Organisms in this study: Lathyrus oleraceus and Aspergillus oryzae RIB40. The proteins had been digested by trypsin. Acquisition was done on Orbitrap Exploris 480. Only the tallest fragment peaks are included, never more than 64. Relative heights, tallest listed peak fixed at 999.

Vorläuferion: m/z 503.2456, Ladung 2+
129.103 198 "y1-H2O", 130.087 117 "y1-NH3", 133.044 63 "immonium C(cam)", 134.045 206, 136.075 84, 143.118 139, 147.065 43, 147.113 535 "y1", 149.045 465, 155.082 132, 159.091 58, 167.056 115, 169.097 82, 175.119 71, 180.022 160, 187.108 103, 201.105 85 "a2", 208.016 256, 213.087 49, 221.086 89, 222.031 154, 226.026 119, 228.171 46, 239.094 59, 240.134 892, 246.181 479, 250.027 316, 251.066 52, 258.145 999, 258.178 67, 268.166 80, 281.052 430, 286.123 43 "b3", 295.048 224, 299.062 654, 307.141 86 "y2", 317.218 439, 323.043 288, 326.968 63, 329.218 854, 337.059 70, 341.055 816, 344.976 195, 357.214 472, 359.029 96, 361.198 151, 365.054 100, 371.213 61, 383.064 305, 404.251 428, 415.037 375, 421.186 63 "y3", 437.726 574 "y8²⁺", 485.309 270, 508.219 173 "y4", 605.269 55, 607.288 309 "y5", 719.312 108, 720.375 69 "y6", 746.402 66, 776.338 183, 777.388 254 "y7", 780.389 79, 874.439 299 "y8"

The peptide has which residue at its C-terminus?
Lysine [K].

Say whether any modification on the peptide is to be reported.
Yes, the peptide bears carbamidomethylation on C8.

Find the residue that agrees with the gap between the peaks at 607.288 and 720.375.
It works out to 113.087, which fits leucine or isoleucine (L/I) (residue mass 113.084).

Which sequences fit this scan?
1) MPGIVSNC(cam)K	almost certain, 99%

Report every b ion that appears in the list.
b3.